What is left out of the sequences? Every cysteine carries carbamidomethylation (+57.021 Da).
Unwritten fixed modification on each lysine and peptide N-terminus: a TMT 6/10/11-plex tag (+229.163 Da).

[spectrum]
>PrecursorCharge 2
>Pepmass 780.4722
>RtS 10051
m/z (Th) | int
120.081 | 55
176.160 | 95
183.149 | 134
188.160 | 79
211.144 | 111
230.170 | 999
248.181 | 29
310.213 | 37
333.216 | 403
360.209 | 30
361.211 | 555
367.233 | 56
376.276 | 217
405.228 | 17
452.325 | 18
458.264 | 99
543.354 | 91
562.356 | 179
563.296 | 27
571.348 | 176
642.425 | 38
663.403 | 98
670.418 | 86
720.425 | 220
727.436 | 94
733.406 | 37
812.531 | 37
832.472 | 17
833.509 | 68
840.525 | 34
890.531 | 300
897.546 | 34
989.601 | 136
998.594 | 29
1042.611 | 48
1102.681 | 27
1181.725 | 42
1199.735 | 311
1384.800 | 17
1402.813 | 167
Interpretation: MPIVGLGTWK - confident
Mods: only the fixed ones
Molecular formula: C68[13C]8H124N14[15N]2O16S
Monoisotopic mass: 1558.9311 Da
Precursor error: -0.8 ppm
Explained intensity: 88%
Cleavages seen: 9 of 9
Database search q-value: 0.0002
Neutral mass: 1558.930 Da
Order not fixed by the main ion series: none
Fragment ions:
376.276 y1
562.356 y2
663.403 y3
720.425 y4
833.509 y5
890.531 y6
989.601 y7
1102.681 y8
1199.735 y9
361.211 b1
458.264 b2
571.348 b3
670.418 b4
727.436 b5
840.525 b6
897.546 b7
998.594 b8
1181.725 y9-H2O
333.216 a1
543.354 a3
642.425 a4
812.531 a6
183.149 int PI-CO
211.144 int PI
310.213 int PIV
367.233 int PIVG
230.170 intact tag

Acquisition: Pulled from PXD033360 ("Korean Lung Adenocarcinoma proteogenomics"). Sample from Homo sapiens. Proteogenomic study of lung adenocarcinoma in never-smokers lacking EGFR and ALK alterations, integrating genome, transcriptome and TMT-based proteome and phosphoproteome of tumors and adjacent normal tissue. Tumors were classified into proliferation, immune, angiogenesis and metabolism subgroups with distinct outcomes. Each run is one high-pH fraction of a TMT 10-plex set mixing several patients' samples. Recorded for this sample: material: lung tissue; clinical group: never-smoker lung adenocarcinoma without EGFR or ALK alteration; extract: tryptic peptides, high-pH reversed-phase fraction, global proteome; fraction: 10. Peptides were produced with trypsin as the protease. Acquired on Q Exactive with HCD.